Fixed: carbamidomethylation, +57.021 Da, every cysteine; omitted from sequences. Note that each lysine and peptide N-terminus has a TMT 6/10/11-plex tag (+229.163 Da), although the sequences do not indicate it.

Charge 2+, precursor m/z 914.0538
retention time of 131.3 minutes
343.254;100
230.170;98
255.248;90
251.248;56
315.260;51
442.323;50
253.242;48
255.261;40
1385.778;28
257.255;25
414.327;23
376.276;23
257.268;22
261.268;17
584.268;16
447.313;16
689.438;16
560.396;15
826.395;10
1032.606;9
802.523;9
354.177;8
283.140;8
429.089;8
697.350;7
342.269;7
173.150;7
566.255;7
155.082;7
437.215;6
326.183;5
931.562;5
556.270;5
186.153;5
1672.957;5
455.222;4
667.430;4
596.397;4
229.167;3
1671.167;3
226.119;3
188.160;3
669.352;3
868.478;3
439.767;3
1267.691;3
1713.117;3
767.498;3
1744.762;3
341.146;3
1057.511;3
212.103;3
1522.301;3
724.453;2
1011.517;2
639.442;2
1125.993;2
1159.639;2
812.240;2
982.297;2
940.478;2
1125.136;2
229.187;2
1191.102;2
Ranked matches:
#1 LVPGAGATEIELAK	0.99
Elemental formula: C77[13C]8H145N17[15N]2O24 | Calculated monoisotopic mass: 1826.0919 Da | Matched intensity: 52% | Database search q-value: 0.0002
Ions assigned:
m/z 376.276: y(1)
m/z 447.313: y(2)
m/z 560.396: y(3)
m/z 689.438: y(4)
m/z 802.523: y(5)
m/z 931.562: y(6)
m/z 1032.606: y(7)
m/z 1385.778: y(12)
m/z 343.254: b(1)
m/z 442.323: b(2)
m/z 596.397: b(4)
m/z 667.430: b(5)
m/z 724.453: b(6)
m/z 1267.691: b(11)
m/z 315.260: a(1)
m/z 414.327: a(2)
m/z 639.442: a(5)
m/z 226.119: PGA internal
m/z 283.140: PGAG internal
m/z 354.177: PGAGA internal
m/z 455.222: PGAGAT internal
m/z 230.170: cleaved tag

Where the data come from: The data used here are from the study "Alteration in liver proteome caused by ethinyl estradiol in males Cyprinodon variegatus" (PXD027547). Sample origin: Cyprinodon variegatus. For digestion, trypsin was used. The instrument was LTQ Orbitrap Elite.